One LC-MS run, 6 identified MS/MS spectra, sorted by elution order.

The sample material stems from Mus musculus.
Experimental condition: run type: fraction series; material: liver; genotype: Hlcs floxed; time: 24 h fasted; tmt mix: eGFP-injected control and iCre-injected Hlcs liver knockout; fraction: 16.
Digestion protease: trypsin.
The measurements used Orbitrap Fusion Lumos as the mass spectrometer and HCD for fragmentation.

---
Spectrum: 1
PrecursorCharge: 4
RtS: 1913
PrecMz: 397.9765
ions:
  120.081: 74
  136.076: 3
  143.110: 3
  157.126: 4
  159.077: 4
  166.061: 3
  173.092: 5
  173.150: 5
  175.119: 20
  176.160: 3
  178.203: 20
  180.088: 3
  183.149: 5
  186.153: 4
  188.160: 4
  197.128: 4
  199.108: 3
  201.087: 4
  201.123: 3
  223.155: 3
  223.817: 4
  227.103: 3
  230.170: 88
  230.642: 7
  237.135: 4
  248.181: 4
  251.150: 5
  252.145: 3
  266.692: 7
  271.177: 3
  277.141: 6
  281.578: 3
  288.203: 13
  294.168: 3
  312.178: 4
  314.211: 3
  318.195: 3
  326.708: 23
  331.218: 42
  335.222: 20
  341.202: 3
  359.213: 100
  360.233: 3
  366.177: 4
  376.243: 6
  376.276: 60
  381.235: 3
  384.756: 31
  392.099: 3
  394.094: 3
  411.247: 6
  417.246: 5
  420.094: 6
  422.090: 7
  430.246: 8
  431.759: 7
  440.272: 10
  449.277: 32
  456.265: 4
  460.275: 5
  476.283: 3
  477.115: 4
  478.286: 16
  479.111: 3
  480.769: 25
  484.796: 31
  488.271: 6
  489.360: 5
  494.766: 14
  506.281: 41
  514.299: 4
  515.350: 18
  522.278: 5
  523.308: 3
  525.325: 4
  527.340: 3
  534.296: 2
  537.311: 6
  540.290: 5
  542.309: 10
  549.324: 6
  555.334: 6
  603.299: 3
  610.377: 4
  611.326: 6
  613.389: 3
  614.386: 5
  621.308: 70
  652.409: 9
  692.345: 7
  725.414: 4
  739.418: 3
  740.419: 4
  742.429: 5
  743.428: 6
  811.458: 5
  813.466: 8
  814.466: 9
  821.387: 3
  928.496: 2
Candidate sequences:
* [TMT6plex]-EFN[Deamidated]AEVHRK[TMT6plex] 99%
Modifications: a TMT 6/10/11-plex tag on the N-terminus, deamidation on N3 and a TMT 6/10/11-plex tag on K9
Explained intensity: 67%
Residues whose order the peaks leave open: none
Ion assignments:
y1: 376.276
y2^2: 266.692
y3^2: 335.222
y3^3: 223.817
y4^2: 384.756
y5^2: 449.277
y6^2: 484.796
y7^2: 542.309
b1: 359.213
b2: 506.281
b3: 621.308
b4: 692.345
b5: 821.387
y2-NH3: 515.350
y3-NH3: 652.409
y3-NH3^2: 326.708
y4-NH3^2: 376.243
y5-H2O^2: 440.272
y6-NH3^2: 476.283
b2-H2O: 488.271
b3-H2O: 603.299
a1: 331.218
a2: 478.286
internal AE-CO: 173.092
internal AE: 201.087
internal VH: 237.135
internal HR: 294.168
internal EVH: 366.177
internal EVHR: 522.278
immonium F: 120.081
tag ion: 230.170

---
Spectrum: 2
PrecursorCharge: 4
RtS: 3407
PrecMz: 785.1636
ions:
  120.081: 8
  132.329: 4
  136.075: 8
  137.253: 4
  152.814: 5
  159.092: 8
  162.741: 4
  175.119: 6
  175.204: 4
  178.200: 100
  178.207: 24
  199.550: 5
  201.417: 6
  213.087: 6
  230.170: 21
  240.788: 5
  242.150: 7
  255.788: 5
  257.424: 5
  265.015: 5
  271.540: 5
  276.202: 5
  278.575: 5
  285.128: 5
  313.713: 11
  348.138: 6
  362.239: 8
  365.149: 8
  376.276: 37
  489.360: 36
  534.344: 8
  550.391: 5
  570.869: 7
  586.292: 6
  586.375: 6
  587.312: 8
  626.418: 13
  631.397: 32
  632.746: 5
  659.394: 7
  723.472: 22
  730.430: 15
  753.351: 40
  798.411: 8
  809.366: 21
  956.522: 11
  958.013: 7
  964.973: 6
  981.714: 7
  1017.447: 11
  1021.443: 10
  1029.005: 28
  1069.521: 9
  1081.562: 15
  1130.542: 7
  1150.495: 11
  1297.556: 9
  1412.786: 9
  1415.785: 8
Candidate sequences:
* IQEETHHLVEAIREEGGQPFNPHLK[TMT6plex] 90%
Modifications: a TMT 6/10/11-plex tag on K25
Explained intensity: 28%
Residues whose order the peaks leave open: I1-Q2, E3-G17, P19-N21
Ion assignments:
y1: 376.276
y2: 489.360
y3: 626.418
y3^2: 313.713
y4: 723.472
y4^2: 362.239
b2: 242.150
b17^2: 964.973
b18^2: 1029.005
immonium F: 120.081
tag ion: 230.170

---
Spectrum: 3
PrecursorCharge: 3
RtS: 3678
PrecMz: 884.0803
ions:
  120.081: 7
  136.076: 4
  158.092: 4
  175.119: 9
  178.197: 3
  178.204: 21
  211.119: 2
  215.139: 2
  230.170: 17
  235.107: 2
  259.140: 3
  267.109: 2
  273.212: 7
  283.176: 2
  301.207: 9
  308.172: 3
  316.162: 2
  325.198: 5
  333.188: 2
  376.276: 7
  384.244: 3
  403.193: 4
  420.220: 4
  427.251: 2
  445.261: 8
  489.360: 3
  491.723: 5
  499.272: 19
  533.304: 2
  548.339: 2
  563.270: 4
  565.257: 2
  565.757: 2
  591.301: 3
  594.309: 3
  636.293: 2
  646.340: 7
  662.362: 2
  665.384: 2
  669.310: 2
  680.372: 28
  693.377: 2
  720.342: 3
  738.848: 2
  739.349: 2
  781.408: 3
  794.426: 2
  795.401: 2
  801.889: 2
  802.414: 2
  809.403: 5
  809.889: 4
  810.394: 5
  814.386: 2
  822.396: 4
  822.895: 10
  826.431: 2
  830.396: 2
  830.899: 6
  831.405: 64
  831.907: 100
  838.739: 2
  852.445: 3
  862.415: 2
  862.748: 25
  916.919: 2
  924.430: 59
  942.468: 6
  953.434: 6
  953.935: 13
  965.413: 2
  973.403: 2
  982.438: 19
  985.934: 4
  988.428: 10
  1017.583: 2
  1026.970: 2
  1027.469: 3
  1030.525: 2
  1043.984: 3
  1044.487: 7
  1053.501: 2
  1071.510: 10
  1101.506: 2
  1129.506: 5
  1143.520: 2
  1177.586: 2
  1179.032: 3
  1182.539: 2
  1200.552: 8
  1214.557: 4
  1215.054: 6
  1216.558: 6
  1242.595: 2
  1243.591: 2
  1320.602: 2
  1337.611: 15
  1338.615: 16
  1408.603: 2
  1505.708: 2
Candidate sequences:
* [TMT6plex]-AM[Oxidation]DFYDPARHEEFDFISGTR selected as M+1 99%
Modifications: a TMT 6/10/11-plex tag on the N-terminus and oxidation on M2
Explained intensity: 72%
Residues whose order the peaks leave open: F4-D6, P7-R9, G18-T19
Ion assignments:
y1: 175.119
y3: 333.188
y4: 420.220
y5: 533.304
y6: 680.372
y7: 795.401
y8: 942.468
y9: 1071.510
y10: 1200.552
y11: 1337.611
y11^2: 669.310
y14^2: 831.405
y17^2: 1043.984
y18^2: 1101.506
b1: 301.207
b3: 563.270
b6: 988.428
y1-NH3: 158.092
y2-NH3: 259.140
y3-NH3: 316.162
y4-NH3: 403.193
y6-H2O: 662.362
y9-H2O: 1053.501
y10-H2O: 1182.539
y12-NH3^2: 738.848
y14-H2O^2: 822.396
y14-NH3^2: 822.895
b2-CH4SO: 384.244
b3-CH4SO: 499.272
b4-CH4SO: 646.340
b5-CH4SO: 809.403
b6-CH4SO: 924.430
b18-NH3^2: 1179.032
a1: 273.212
prec-CH4SO^3: 862.415
internal PAR: 325.198
internal PARHE: 591.301
internal PARHEE: 720.342
immonium F: 120.081
immonium Y: 136.076
tag ion: 230.170
y12-NH3^2 13C: 739.349
y14^2 13C: 831.907
prec-CH4SO^3 13C: 862.748
y17^2 13C: 1044.487
y11 13C: 1338.615

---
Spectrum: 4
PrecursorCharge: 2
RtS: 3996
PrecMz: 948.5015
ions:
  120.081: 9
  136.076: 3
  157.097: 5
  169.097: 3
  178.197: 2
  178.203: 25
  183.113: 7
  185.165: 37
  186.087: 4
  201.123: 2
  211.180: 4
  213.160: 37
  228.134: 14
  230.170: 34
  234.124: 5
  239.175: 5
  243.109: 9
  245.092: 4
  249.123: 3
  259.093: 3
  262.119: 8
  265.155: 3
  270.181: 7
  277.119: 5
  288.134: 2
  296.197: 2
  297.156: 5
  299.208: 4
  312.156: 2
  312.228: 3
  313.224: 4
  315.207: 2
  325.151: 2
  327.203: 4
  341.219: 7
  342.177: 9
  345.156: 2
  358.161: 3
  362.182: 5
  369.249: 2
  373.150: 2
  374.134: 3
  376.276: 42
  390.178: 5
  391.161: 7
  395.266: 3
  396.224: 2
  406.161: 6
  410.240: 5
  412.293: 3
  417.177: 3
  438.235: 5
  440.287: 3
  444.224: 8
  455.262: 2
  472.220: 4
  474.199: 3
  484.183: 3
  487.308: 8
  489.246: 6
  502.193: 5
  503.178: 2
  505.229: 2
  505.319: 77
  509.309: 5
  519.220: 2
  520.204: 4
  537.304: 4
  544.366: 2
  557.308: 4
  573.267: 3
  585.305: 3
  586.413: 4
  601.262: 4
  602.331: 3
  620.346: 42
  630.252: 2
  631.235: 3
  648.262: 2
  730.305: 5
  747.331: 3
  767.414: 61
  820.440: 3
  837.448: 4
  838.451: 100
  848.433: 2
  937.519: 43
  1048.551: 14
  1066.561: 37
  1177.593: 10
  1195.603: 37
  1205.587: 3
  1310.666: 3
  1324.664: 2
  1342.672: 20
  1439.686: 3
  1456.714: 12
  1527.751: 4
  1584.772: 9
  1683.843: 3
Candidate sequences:
* VLVGANFEEVAFDEK[TMT6plex] 99%
Modifications: a TMT 6/10/11-plex tag on K15
Explained intensity: 79%
Residues whose order the peaks leave open: V1-L2
Ion assignments:
y1: 376.276
y2: 505.319
y3: 620.346
y4: 767.414
y5: 838.451
y6: 937.519
y7: 1066.561
y8: 1195.603
y9: 1342.672
y10: 1456.714
y11: 1527.751
y12: 1584.772
y13: 1683.843
b2: 213.160
b3: 312.228
b4: 369.249
b5: 440.287
y2-H2O: 487.308
y3-H2O: 602.331
y5-H2O: 820.440
y7-H2O: 1048.551
y8-H2O: 1177.593
y9-H2O: 1324.664
y10-NH3: 1439.686
b6-NH3: 537.304
a2: 185.165
a5: 412.293
internal VG: 157.097
internal AN: 186.087
internal VGA: 228.134
internal NF-CO: 234.124
internal GAN: 243.109
internal FE-CO: 249.123
internal EE: 259.093
internal NF: 262.119
internal LVG: 270.181
internal FE: 277.119
internal LVGA: 341.219
internal VGAN: 342.177
internal EEV: 358.161
internal NFE-H2O: 373.150
internal GANF: 390.178
internal NFE: 391.161
internal FEE: 406.161
internal FEEV: 505.229
internal NFEE: 520.204
immonium F: 120.081
tag ion: 230.170

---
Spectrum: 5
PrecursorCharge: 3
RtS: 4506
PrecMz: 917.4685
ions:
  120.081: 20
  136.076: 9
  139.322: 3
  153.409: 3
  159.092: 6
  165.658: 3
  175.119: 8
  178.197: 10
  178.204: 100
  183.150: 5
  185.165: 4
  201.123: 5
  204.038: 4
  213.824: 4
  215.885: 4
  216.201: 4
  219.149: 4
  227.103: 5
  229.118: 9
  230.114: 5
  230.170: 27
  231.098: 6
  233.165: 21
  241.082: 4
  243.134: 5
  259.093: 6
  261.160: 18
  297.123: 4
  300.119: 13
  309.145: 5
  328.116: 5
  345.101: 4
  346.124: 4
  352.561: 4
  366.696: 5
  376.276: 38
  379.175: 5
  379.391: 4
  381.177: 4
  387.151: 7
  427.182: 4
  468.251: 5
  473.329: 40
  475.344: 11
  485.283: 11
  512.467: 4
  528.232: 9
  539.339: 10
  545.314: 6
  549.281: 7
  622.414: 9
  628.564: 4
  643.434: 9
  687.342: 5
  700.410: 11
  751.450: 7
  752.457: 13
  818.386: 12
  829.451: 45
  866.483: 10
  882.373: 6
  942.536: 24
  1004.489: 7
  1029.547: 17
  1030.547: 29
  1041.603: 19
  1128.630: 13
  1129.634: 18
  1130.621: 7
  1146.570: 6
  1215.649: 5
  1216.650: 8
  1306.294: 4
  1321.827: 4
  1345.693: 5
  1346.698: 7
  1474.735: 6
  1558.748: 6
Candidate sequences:
* [TMT6plex]-LVEEEIVSPSDLDLVMSDGLGM[Oxidation]R selected as M+1 85%
* none of these 15%
Modifications: a TMT 6/10/11-plex tag on the N-terminus and oxidation on M22
Explained intensity: 26%
Residues whose order the peaks leave open: L1-E4, P9-V15, M16-D18, G19-L20, G21-M22
Ion assignments:
y1: 175.119
y3: 379.175
y5: 549.281
y8: 882.373
b4: 700.410
b5: 829.451
b6: 942.536
b7: 1041.603
b8: 1128.630
y5-CH4SO: 485.283
y7-CH4SO: 687.342
y8-CH4SO: 818.386
tag ion: 230.170
b8 13C: 1129.634

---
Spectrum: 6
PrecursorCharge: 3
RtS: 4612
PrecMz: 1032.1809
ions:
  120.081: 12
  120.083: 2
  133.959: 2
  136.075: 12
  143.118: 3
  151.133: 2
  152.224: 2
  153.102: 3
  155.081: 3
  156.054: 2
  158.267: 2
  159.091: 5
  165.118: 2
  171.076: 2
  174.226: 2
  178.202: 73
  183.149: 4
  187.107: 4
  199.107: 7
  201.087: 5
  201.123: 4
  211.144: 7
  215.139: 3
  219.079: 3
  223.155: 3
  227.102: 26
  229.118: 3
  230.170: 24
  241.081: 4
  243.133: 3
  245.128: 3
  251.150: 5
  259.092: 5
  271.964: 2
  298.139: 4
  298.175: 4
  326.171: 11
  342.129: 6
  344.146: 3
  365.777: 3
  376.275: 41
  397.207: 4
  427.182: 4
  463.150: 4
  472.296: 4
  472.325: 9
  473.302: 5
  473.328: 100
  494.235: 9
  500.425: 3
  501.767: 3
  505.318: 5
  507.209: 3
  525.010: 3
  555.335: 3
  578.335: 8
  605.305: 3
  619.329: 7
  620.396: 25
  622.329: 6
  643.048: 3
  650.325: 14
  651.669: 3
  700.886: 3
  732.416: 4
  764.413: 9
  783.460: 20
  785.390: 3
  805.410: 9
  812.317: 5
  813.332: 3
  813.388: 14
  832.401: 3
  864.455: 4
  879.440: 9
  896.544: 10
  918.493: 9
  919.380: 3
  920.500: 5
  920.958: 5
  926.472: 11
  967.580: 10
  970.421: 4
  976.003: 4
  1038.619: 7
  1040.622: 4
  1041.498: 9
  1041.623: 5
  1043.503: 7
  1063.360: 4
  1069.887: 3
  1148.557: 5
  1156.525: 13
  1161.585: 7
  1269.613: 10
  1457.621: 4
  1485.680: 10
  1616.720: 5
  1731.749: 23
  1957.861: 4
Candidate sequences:
* HLGADGVYLDDLTDMDPEVAALYFPK[TMT6plex] 99%
Modifications: a TMT 6/10/11-plex tag on K26
Explained intensity: 59%
Residues whose order the peaks leave open: H1-L2, G3-D5, G6-V7, T13-D14, P17-E18
Ion assignments:
y1: 376.275
y2: 473.328
y3: 620.396
y4: 783.460
y5: 896.544
y6: 967.580
y7: 1038.619
b2: 251.150
b5: 494.235
b7: 650.325
b8: 813.388
b9: 926.472
b10: 1041.498
b11: 1156.525
b12: 1269.613
b14: 1485.680
b15: 1616.720
b16: 1731.749
b18: 1957.861
b18-H2O^2: 970.421
a2: 223.155
a7: 622.329
a8: 785.390
internal PE-CO: 199.107
internal LD-CO: 201.123
internal LT: 215.139
internal PE: 227.102
internal LD: 229.118
internal FP: 245.128
internal PEV: 326.171
internal DPE: 342.129
internal LDD: 344.146
internal PEVA: 397.207
internal TDMD: 463.150
internal YLDD: 507.209
immonium F: 120.081
immonium Y: 136.075
tag ion: 230.170